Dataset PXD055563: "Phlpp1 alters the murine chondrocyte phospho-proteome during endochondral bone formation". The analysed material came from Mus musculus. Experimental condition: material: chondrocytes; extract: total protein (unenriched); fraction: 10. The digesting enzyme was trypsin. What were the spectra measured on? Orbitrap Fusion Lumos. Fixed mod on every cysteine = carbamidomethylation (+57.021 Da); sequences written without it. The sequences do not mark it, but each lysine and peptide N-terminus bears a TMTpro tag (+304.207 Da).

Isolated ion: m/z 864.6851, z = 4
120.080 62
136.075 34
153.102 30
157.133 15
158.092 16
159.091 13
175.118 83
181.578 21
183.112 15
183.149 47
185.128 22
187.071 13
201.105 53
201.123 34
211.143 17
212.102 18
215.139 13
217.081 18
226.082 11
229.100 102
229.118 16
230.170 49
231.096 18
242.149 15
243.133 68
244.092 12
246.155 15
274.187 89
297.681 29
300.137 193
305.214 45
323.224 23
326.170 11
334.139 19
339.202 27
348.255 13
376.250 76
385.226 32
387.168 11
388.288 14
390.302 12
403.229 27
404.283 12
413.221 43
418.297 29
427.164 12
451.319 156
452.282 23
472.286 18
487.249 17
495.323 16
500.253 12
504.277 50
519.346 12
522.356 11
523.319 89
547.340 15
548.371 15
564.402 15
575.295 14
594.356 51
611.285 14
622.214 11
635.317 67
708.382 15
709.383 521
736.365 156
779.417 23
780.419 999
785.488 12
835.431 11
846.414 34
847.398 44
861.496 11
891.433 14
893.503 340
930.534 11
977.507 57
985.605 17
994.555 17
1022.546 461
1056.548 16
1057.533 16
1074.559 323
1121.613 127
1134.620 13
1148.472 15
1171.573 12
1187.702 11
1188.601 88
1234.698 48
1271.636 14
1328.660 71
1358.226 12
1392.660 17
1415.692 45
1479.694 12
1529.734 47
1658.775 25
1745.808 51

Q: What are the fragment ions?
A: y1 +R (175.118); y2 +V (274.187); y3 +E (403.229); y4 +T (504.277); y5 +M (635.317); y6 +T (736.365); y8 +IQ (977.507); y9 +P (1074.559); y10 +N (1188.601); y12 +GM(ox) (1392.660); y13 +S (1479.694); b1 +A (376.250); b2 +F (523.319); b3 +A (594.356); b4 +D (709.383); b5 +A (780.419); b6 +L (893.503); b7 +E (1022.546); b8 +V (1121.613); b9 +I (1234.698); y1-NH3 (158.092); y4-NH3 (487.249); y7-H2O (846.414); y7-NH3 (847.398); y9-H2O (1056.548); y9-NH3 (1057.533); y10-NH3 (1171.573); y11-CH4SO (1271.636); y12-CH4SO (1328.660); y13-CH4SO (1415.692); y14-CH4SO (1529.734); y15-CH4SO (1658.775); y16-CH4SO (1745.808); a1 (348.255); a2 (495.323); a7 (994.555); internal AL-CO (157.133); internal LS-H2O (183.112); internal IP-CO (183.149); internal AL (185.128); internal AD (187.071); internal PM-CO (201.105); internal LS (201.123); internal IP (211.143); internal NP (212.102); internal LE-CO (215.139); internal SE (217.081); internal EN-H2O (226.082); internal PM (229.100); internal EV (229.118); internal TE (231.096); internal IQ (242.149); internal LE (243.133); internal EN (244.092); internal PMA (300.137); internal FAD (334.139); internal PIQ (339.202); internal IPMA (413.221); internal PMALS (500.253); immonium F (120.080); tag ion (305.214)

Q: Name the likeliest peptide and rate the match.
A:
  AFADALEVIPMALSENSGM(ox)NPIQTMTEVR (prob. 95%)

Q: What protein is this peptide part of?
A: T-complex protein 1 subunit epsilon (Cct5, P80316), residues 450 to 478.

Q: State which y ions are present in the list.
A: y1, y2, y3, y4, y5, y6, y8, y9, y10, y12 and y13.

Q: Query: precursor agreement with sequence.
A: The calculated m/z equals 864.6850; accordingly, the error equals +0.2 ppm.

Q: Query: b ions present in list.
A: b1, b2, b3, b4, b5, b6, b7, b8 and b9.